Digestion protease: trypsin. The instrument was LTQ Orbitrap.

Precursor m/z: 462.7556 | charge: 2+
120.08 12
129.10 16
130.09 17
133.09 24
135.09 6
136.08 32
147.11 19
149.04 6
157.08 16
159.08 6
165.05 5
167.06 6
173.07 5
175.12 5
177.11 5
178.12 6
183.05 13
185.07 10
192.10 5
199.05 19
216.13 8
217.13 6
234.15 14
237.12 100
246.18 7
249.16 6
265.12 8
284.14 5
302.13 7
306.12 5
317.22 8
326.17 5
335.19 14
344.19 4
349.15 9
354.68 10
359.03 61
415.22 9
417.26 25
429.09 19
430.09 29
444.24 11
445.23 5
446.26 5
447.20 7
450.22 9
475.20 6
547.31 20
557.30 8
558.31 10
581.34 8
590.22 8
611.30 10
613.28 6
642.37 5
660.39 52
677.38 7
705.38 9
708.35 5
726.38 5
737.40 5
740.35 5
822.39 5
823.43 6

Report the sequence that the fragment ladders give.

For the precursor at m/z 462.7556 in charge state 2+, the neutral mass is 923.497 Da.

y ladder (C-terminus first), start = water + proton (19.018):
y1 147.11: +128.09 = K
y2 246.18: +99.07 = V
y3 317.22: +71.04 = A
y4 446.26: +129.04 = E
y5 547.31: +101.05 = T
y6 660.39: +113.08 = L/I
The whole peptide (MH+) lies 264.11 above the last y ion, matching a gap that fits T + Y (order open)

The steps fix [264.11]LTEAVK, where a mass stands for residues that they leave open. Each L may be isoleucine.

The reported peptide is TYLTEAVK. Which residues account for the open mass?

TY accounts for the 264.11 gap (calc. 264.111).
Calculated mass 923.496 Da; observed 923.497 Da.

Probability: 0.99
Peak labels: 147.11 [y1]; 246.18 [y2]; 317.22 [y3]; 446.26 [y4]; 547.31 [y5]; 660.39 [y6]; 265.12 [b2]; 129.10 [y1-H2O]; 130.09 [y1-NH3]; 237.12 [a2]; 302.13 [TEA internal]; 415.22 [LTEA internal]; 136.08 [Imm-Y]